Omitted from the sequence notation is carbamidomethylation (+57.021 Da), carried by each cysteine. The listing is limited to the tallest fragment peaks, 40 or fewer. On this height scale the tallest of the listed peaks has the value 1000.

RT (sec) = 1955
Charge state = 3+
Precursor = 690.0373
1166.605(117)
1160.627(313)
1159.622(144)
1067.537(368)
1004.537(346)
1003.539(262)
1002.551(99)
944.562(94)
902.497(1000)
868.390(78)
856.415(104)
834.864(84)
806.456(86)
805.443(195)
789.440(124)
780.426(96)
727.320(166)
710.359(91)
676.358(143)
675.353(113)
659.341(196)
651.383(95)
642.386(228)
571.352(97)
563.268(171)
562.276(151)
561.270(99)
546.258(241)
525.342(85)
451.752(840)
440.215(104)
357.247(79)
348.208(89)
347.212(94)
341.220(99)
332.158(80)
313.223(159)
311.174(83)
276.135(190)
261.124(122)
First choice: LGGLPNVETGEVPYAVDIPK [highly likely]
Molecular formula: C94H150N22O30
Mass error: +0.6 ppm
Organism: Myxococcus xanthus
Precursor neutral mass: 2067.090 Da
Assigned peaks: 902.497: y8 | 451.752: y8(2+) | 1067.537: b11 | 546.258: int PYAVD | 642.386: y6 | 659.341: int PYAVDI | 805.443: y7 | 313.223: a4 | 261.124: int PY | 1166.605: b12 | 440.215: int PNVE | 341.220: b4 | 571.352: y5 | 780.426: b8 | 651.383: b7 | 311.174: int PNV | 332.158: int PYA | 357.247: y3

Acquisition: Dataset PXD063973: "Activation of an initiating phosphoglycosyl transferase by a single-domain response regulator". Organism of origin: Myxococcus xanthus DK 1622. Sample conditions: strain: DK1622 background; material: cells. Proteolytic enzyme: trypsin. The measurements used Orbitrap Exploris 480 as the mass spectrometer and HCD for fragmentation.